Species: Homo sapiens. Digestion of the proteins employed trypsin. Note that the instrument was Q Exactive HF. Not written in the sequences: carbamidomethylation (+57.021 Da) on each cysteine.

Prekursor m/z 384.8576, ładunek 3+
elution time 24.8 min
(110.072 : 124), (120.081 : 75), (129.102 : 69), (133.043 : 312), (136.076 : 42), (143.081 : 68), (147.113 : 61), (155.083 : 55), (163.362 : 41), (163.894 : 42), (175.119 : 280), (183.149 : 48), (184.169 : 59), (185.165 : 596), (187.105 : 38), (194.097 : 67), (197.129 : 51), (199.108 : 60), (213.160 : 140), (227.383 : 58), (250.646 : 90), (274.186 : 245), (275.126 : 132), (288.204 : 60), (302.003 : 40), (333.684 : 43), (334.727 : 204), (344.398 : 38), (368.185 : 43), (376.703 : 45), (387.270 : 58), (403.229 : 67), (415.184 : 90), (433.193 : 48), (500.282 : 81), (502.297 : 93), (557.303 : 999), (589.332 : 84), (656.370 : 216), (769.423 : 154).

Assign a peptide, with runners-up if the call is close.
HHGTMSDVLR, 99%

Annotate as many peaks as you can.
175.12 y1 | 288.20 y2 | 387.27 y3 | 502.30 y4 | 589.33 y5 | 275.13 b2 | 433.19 b4 | 415.18 b4-H2O | 110.07 imm(H)
Another precursor seems to contribute: LVGPEVR (2+, m/z 385.23): 213.16 b2 | 274.19 y2 | 403.23 y3 | 500.28 y4 | 557.30 y5 | 656.37 y6